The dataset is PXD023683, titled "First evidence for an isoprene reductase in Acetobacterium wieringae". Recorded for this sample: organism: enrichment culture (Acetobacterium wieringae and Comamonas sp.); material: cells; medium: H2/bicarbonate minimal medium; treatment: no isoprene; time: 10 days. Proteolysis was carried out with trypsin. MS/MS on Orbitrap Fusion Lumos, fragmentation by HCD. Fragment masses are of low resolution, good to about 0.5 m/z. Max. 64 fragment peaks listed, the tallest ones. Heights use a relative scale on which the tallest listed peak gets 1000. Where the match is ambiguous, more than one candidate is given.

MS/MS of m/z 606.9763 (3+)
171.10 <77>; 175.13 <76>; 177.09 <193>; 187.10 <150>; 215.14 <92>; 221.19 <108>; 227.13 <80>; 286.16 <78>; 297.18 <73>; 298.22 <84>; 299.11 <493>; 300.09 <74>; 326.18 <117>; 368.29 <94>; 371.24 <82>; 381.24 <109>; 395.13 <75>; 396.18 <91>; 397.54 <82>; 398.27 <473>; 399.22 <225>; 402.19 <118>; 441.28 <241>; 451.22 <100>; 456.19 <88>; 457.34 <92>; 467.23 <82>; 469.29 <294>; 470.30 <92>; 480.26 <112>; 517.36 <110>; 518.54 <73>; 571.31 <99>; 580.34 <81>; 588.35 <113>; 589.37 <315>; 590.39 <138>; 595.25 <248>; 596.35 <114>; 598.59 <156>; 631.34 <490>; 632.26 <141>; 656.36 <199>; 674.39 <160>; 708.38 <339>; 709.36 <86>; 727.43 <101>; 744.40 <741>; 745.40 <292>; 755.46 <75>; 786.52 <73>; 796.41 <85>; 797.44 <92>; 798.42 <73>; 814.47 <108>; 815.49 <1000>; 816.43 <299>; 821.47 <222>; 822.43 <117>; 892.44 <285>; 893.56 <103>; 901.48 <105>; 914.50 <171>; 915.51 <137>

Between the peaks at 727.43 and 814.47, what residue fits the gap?
Here the gap is 87.04, a match for serine (S) with its residue mass of 87.03.

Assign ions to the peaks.
y(4) at 480.26, y(5) +D at 595.25, y(6) +I at 708.38, y(7) +I at 821.47, y(8) +A at 892.44, b(7) at 727.43, b(8) +S at 814.47, b(3)-H2O at 297.18, b(5)-H2O at 467.23, b(6)-H2O at 580.34, b(8)-H2O at 796.41, y(5)^2 or b(3)-NH3 at 298.22, y(5) iso1 at 596.35, y(7) iso1 at 822.43, y(8) iso1 at 893.56

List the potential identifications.
EQGVALESLAIIDDMSK
Posterior probability: 99%

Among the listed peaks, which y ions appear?
y4, y5, y6, y7 and y8.

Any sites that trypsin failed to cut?
The peptide contains none.

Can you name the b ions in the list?
b7 and b8.